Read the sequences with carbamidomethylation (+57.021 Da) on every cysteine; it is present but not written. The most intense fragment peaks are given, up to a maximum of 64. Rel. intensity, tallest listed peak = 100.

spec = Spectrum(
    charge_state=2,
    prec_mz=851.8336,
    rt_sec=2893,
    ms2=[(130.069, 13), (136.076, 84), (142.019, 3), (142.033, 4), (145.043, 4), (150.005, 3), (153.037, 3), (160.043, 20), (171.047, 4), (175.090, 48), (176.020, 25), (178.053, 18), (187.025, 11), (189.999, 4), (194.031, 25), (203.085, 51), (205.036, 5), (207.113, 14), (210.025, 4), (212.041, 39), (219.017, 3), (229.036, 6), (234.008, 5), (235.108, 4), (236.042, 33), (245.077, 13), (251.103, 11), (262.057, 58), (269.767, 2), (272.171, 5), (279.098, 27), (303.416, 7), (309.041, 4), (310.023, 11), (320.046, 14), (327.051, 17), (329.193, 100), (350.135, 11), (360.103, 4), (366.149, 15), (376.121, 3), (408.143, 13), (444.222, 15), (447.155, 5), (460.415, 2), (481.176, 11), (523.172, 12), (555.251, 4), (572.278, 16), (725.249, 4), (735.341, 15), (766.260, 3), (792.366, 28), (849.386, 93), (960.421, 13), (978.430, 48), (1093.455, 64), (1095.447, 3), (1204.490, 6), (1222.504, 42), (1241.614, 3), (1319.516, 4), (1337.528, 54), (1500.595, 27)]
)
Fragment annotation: immonium Y (136.076) | a2 (175.090) | b2 (203.085) | int(AY-CO) (207.113) | int(AY) (235.108) | int(DE) (245.077) | int(YD-CO) (251.103) | y2 (272.171) | int(YD) (279.098) | y3 (329.193) | int(AYD) (350.135) | int(DED) (360.103) | b3 (366.149) | int(YDE) (408.143) | y4 (444.222) | b4 (481.176) | int(YDED) (523.172) | y5-NH3 (555.251) | y5 (572.278) | b6 (725.249) | y6 (735.341) | y7 (792.366) | y8 (849.386) | y9-H2O (960.421) | y9 (978.430) | y10 (1093.455) | y11-H2O (1204.490) | y11 (1222.504) | y12-H2O (1319.516) | y12 (1337.528) | y13 (1500.595)
Matches:
1) MAYDEDEGGYQDGPR (near certain)
Modified residues: none
Formula: C70H99N19O29S
Theoretical neutral mass: 1701.6577 Da
Precursor error: -3.0 ppm
Backbone bonds with an ion: 12 of 14
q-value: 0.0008
Protein match: Uncharacterized protein (Dvir\GJ10422, B4M6B5)
Stretches of unproven order: M1-A2, P14-R15

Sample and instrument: The biological source of the sample is Drosophila virilis. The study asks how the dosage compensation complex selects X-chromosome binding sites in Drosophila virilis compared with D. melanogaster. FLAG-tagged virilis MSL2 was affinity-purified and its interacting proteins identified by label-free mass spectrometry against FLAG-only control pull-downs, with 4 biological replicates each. FLAG pull-down; on-bead trypsin digestion, reduction, alkylation, desalting; Ultimate 3000 nanoLC, 15 cm ReproSil C18-AQ column, 50-min acetonitrile gradient; Q Exactive HF, data-dependent top-10 acquisition, label-free. Sample details: treatment: FLAG pull-down of MSL2vir-FLAG; extract: anti-FLAG affinity purification, on-bead tryptic digest. Protease: trypsin. Fragment spectra were generated by HCD and measured on Q Exactive HF.